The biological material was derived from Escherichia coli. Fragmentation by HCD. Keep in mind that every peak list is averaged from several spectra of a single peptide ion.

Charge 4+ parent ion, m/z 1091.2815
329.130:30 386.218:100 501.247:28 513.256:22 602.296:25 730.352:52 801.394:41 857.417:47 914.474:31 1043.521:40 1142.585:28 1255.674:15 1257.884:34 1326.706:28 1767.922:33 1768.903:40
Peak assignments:
386.218,y3
501.247,y4
602.296,y5
730.352,y6
801.394,y7
914.474,y8
1043.521,y9
1142.585,y10
1255.674,y11
1326.706,y12
1767.922,y16
513.256,y9-H2O 2+
329.130,int(PC(cam)A)
1768.903,y16 13C
Assignment: NADGTESASEQLYQVVGAGTSTIESVPC(cam)AIALVELAQTDPNR
ID confidence: fairly high
Modifications: carbamidomethylation on C28